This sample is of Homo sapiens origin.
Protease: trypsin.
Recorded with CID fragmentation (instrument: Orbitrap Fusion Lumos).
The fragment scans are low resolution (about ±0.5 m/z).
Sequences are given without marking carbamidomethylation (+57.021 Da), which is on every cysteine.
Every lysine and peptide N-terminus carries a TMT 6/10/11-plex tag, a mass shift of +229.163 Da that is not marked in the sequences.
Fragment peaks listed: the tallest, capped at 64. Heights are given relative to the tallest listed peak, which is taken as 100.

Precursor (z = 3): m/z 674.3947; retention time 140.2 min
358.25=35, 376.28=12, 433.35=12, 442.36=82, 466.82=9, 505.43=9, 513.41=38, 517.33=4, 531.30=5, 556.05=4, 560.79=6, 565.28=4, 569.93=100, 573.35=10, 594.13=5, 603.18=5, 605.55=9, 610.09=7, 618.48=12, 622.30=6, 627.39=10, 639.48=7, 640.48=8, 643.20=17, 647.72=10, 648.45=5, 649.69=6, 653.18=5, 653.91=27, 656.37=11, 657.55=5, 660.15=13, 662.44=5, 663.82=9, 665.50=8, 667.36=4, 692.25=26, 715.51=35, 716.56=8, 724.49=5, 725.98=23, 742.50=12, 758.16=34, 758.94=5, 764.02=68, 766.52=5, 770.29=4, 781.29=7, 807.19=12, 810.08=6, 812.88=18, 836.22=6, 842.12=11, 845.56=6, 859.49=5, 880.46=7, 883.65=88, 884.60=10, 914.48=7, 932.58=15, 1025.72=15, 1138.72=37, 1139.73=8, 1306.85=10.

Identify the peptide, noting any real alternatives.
{"QPSSLPEGLPAPLEK": "very high, 99%"}

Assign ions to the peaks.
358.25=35 [b1], 376.28=12 [y1], 433.35=12 [none], 442.36=82 [y6²⁺], 466.82=9 [none], 505.43=9 [y2], 513.41=38 [b8²⁺], 517.33=4 [none], 531.30=5 [none], 556.05=4 [none], 560.79=6 [none], 565.28=4 [none], 569.93=100 [b9²⁺], 573.35=10 [none], 594.13=5 [none], 603.18=5 [none], 605.55=9 [none], 610.09=7 [none], 618.48=12 [y3], 622.30=6 [none], 627.39=10 [none], 639.48=7 [none], 640.48=8 [y10²⁺], 643.20=17 [none], 647.72=10 [none], 648.45=5 [none], 649.69=6 [none], 653.18=5 [none], 653.91=27 [b11²⁺], 656.37=11 [none], 657.55=5 [none], 660.15=13 [none], 662.44=5 [none], 663.82=9 [none], 665.50=8 [none], 667.36=4 [none], 692.25=26 [none], 715.51=35 [y4], 716.56=8 [y4 13C], 724.49=5 [b5-H2O], 725.98=23 [none], 742.50=12 [b5], 758.16=34 [none], 758.94=5 [none], 764.02=68 [none], 766.52=5 [none], 770.29=4 [none], 781.29=7 [none], 807.19=12 [none], 810.08=6 [none], 812.88=18 [none], 836.22=6 [none], 842.12=11 [none], 845.56=6 [none], 859.49=5 [none], 880.46=7 [none], 883.65=88 [y6], 884.60=10 [y6 13C], 914.48=7 [none], 932.58=15 [none], 1025.72=15 [b8], 1138.72=37 [b9], 1139.73=8 [b9 13C], 1306.85=10 [b11].

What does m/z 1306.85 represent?
That peak, m/z 1306.85, is b11: the first 11 residues (QPSSLPEGLPA), charge 1+.

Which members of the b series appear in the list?
b1, b5, b8, b9 and b11.

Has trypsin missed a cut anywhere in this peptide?
No site was missed.

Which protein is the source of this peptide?
Ubinuclein-1 (UBN1, Q9NPG3), residues 349 to 363.